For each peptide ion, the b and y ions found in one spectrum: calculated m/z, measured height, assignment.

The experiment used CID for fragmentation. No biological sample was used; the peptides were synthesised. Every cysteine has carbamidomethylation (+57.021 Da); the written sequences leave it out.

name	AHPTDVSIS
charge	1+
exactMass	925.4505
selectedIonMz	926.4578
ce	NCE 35
855.4207 (2%) y8
821.4152 (100%) b8
718.3618 (78%) y7
708.3311 (25%) b7
621.3090 (55%) y6
621.2991 (55%) b6
522.2307 (10%) b5
520.2613 (1%) y5
407.2037 (2%) b4
405.2344 (1%) y4
306.1660 (1%) y3
306.1561 (1%) b3
$$$$

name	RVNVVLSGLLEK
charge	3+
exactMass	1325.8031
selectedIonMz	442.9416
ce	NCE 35
938.5782 (1%) b9
858.5295 (1%) y8
825.4941 (2%) b8
768.4727 (1%) b7
759.4611 (99%) y7
681.4406 (12%) b6
646.3770 (59%) y6
590.8561 (18%) b11^2
585.8583 (9%) y11^2
568.3566 (62%) b5
559.3450 (53%) y5
536.3240 (6%) y10^2
526.3348 (10%) b10^2
502.3235 (21%) y4
479.3026 (8%) y9^2
469.2881 (100%) b4
429.7684 (21%) y8^2
413.2507 (32%) b8^2
389.2395 (11%) y3
384.7400 (63%) b7^2
380.2342 (61%) y7^2
370.2197 (11%) b3
341.2239 (55%) b6^2
323.6921 (24%) y6^2
284.6819 (84%) b5^2
280.1761 (2%) y5^2
276.1554 (6%) y2
256.1768 (2%) b2
235.1477 (11%) b4^2
195.1234 (11%) y3^2
147.1128 (13%) y1
$$$$

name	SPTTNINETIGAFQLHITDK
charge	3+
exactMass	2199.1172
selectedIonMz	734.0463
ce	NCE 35
1346.6587 (1%) b13
1343.7318 (3%) y12
1242.6841 (6%) y11
1199.5902 (15%) b12
1129.6000 (31%) y10
1128.5531 (10%) b11
1072.5786 (14%) y9
1071.5317 (10%) b10
1057.0498 (6%) y19^2
1027.5131 (22%) b19^2
1008.5234 (85%) y18^2
1001.5414 (25%) y8
958.4476 (100%) b9
957.9996 (100%) y17^2
919.4758 (15%) b17^2
907.4758 (71%) y16^2
857.4000 (21%) b8
854.4730 (28%) y7
850.4543 (67%) y15^2
793.9123 (78%) y14^2
728.3574 (2%) b7
726.4145 (20%) y6
672.3695 (41%) y12^2
614.3144 (16%) b6
613.3304 (44%) y5
565.3036 (35%) y10^2
536.7929 (7%) y9^2
501.2744 (28%) y8^2
501.2303 (28%) b5
476.2715 (12%) y4
427.7402 (3%) y7^2
387.1874 (7%) b4
363.1874 (14%) y3
307.1689 (3%) y5^2
286.1397 (2%) b3
262.1397 (6%) y2
$$$$

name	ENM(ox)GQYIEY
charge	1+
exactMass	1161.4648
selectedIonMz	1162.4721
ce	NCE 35
1033.4296 (3%) y8
981.3982 (100%) b8
919.3866 (18%) y7
852.3557 (90%) b7
772.3512 (8%) y6
739.2715 (31%) b6
715.3297 (3%) y5
587.2712 (4%) y4
576.2083 (15%) b5
448.1497 (1%) b4
424.2078 (1%) y3
391.1282 (1%) b3
$$$$

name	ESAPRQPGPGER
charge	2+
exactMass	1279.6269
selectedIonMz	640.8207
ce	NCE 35
1106.5225 (6%) b11
993.5225 (1%) y9
977.4799 (3%) b10
920.4584 (1%) b9
896.4697 (1%) y8
823.4057 (2%) b8
766.3842 (1%) b7
740.3686 (4%) y7
669.3315 (3%) b6
612.3100 (17%) y6
576.2994 (100%) y11^2
541.2729 (4%) b5
532.7834 (2%) y10^2
515.2573 (3%) y5
497.2649 (7%) y9^2
489.2436 (6%) b10^2
458.2358 (4%) y4
412.2065 (1%) b8^2
385.1718 (1%) b4
304.1616 (1%) y2
288.1190 (1%) b3
$$$$

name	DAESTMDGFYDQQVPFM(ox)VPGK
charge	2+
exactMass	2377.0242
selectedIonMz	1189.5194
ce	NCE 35
1978.7833 (2%) b17
1874.8452 (1%) y16
1831.7479 (1%) b16
1743.8047 (3%) y15
1684.6796 (1%) b15
1628.7777 (5%) y14
1587.6268 (48%) b14
1571.7562 (10%) y13
1488.5583 (5%) b13
1424.6879 (12%) y12
1360.4998 (3%) b12
1261.6245 (9%) y11
1232.4412 (2%) b11
1146.5975 (5%) y10
1132.0060 (1%) y20^2
1117.4143 (4%) b10
1096.4874 (1%) y19^2
1018.5390 (4%) y9
954.3510 (4%) b9
890.4804 (10%) y8
872.4060 (1%) y15^2
814.8925 (1%) y14^2
807.2825 (1%) b8
791.4120 (100%) y7
786.3818 (1%) y13^2
750.2610 (2%) b7
712.8476 (1%) y12^2
694.3593 (1%) y6
635.2341 (1%) b6
631.3159 (1%) y11^2
547.2908 (2%) y5
504.1936 (1%) b5
403.1460 (1%) b4
400.2554 (3%) y4
$$$$

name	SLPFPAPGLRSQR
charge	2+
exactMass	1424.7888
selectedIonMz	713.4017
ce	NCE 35
1338.7640 (1%) y12
1251.6844 (7%) b12
1225.6801 (12%) y11
1128.6272 (3%) y10
1123.6259 (1%) b11
1036.5939 (6%) b10
981.5588 (15%) y9
884.5061 (2%) y8
880.4927 (1%) b9
813.4689 (6%) y7
767.4086 (3%) b8
716.4162 (1%) y6
669.8857 (6%) y12^2
659.3947 (2%) y5
626.3458 (1%) b12^2
613.3436 (100%) y11^2
613.3344 (100%) b6
564.8173 (2%) y10^2
562.3166 (1%) b11^2
546.3107 (2%) y4
542.2973 (1%) b5
518.8005 (1%) b10^2
491.2831 (19%) y9^2
445.2445 (1%) b4
407.2381 (5%) y7^2
390.2096 (4%) y3
303.1775 (1%) y2
298.1761 (7%) b3
201.1234 (1%) b2
$$$$

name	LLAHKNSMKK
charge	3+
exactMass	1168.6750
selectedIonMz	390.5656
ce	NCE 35
895.4818 (1%) b8
607.3232 (2%) y5
563.3664 (1%) b5
512.2921 (18%) b9^2
493.2803 (28%) y4
472.2607 (100%) y8^2
448.2446 (9%) b8^2
435.2714 (1%) b4
406.2483 (2%) y3
382.7243 (16%) b7^2
368.2127 (5%) y6^2
339.2083 (5%) b6^2
298.2125 (5%) b3
282.1868 (1%) b5^2
227.1754 (17%) b2
147.1128 (6%) y1
138.1075 (1%) y2^2
$$$$

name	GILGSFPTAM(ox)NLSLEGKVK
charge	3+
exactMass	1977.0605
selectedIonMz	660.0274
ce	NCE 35
1550.8247 (1%) y14
1403.7562 (1%) y13
1306.7035 (1%) y12
1218.6188 (1%) b12
1205.6559 (1%) y11
1134.6188 (1%) y10
1105.5347 (1%) b11
991.4918 (1%) b10
987.5833 (1%) y9
916.4847 (1%) b18^2
904.4847 (80%) y17^2
873.5404 (2%) y8
866.9506 (1%) b17^2
847.9427 (100%) y16^2
844.4564 (1%) b9
819.4320 (29%) y15^2
775.9160 (30%) y14^2
773.4192 (1%) b8
760.4564 (2%) y7
702.3818 (23%) y13^2
673.4243 (1%) y6
672.3715 (1%) b7
653.8554 (1%) y12^2
575.3188 (8%) b6
567.8130 (2%) y10^2
560.3402 (3%) y5
494.2953 (1%) y9^2
437.2738 (1%) y8^2
431.2976 (1%) y4
428.2504 (4%) b5
374.2762 (1%) y3
341.2183 (3%) b4
337.2158 (1%) y6^2
284.1969 (6%) b3
246.1812 (1%) y2
216.1525 (1%) y4^2
$$$$

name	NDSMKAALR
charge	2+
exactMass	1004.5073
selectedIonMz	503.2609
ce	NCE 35
891.4717 (3%) y8
831.4029 (11%) b8
776.4447 (20%) y7
718.3188 (7%) b7
689.4127 (25%) y6
647.2817 (4%) b6
576.2446 (2%) b5
558.3722 (38%) y5
448.1497 (13%) b4
446.2395 (40%) y8^2
430.2773 (78%) y4
416.2051 (7%) b8^2
388.7260 (100%) y7^2
359.6631 (24%) b7^2
359.2401 (24%) y3
345.2100 (6%) y6^2
324.1445 (2%) b6^2
317.1092 (10%) b3
288.2030 (15%) y2
279.6897 (5%) y5^2
230.0771 (18%) b2
175.1190 (15%) y1
$$$$

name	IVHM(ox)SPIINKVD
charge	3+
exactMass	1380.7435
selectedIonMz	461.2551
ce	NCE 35
1021.5499 (1%) b9
907.5070 (1%) b8
885.5040 (1%) y8
798.4720 (3%) y7
794.4229 (21%) b7
701.4192 (8%) y6
681.3389 (9%) b6
634.8370 (16%) y11^2
624.8603 (24%) b11^2
588.3351 (100%) y5
585.3028 (14%) y10^2
584.2861 (17%) b5
575.3260 (12%) b10^2
511.2786 (2%) b9^2
497.2541 (4%) b4
475.2511 (31%) y4
443.2556 (66%) y8^2
399.7396 (42%) y7^2
397.7151 (44%) b7^2
361.2082 (7%) y3
351.2133 (4%) y6^2
350.2187 (3%) b3
341.1731 (21%) b6^2
294.6712 (17%) y5^2
292.6467 (2%) b5^2
249.1307 (13%) b4^2
238.1292 (3%) y4^2
233.1132 (2%) y2
213.1598 (2%) b2
181.1077 (2%) y3^2
134.0448 (1%) y1
$$$$

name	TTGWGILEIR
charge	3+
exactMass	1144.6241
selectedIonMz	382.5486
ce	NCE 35
886.5145 (1%) y7
858.4356 (1%) b8
729.3930 (5%) b7
700.4352 (1%) y6
643.4138 (1%) y5
616.3090 (10%) b6
530.3297 (2%) y4
522.7955 (30%) y9^2
503.2249 (10%) b5
472.2716 (14%) y8^2
446.2034 (2%) b4
443.7609 (6%) y7^2
417.2456 (1%) y3
350.7213 (20%) y6^2
322.2105 (2%) y5^2
288.2030 (100%) y2
260.1241 (4%) b3
209.1264 (2%) y3^2
203.1026 (8%) b2
175.1190 (9%) y1
144.6051 (1%) y2^2
$$$$